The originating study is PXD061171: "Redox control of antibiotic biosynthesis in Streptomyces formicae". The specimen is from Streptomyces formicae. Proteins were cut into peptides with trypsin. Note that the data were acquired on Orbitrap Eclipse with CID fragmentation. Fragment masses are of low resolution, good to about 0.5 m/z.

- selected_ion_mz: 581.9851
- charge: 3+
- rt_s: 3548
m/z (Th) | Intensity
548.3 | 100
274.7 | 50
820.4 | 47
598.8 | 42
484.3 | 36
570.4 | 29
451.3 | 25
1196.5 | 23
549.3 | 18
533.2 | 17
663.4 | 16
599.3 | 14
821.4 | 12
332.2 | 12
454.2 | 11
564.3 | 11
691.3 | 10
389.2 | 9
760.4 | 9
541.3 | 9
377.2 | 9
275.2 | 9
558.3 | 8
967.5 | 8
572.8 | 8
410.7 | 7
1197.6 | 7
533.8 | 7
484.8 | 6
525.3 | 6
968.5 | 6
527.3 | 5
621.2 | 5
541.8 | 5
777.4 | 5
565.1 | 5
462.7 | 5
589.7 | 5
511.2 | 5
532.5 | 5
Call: (tmtpro)-ATVDEFNDPK(tmtpro) (prob. 99%)
Mods: a TMTpro tag on the N-terminus and a TMTpro tag on K10; Precursor mass error: -0.1 ppm; Cleavages seen: 6 of 9; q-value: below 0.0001; Measured neutral mass: 1742.933 Da; Residues whose order the peaks leave open: A1-D4
Matched peaks:
ion	m/z
y2++	274.7
y3++	332.2
y4++	389.2
b5++	410.7
y1	451.3
y5-NH3++ or y5-H2O++	454.2
y5++	462.7
b6++	484.3
y6++	527.3
b7-H2O++	532.5
b7++	541.3
y2	548.3
y2 isotope	549.3
b3-H2O	558.3
b8-H2O++	589.7
b8++	598.8
y3	663.4
b4	691.3
y4-NH3	760.4
y4	777.4
b5	820.4
b5 isotope	821.4
b6	967.5
b6 isotope	968.5
b8	1196.5
b8 isotope	1197.6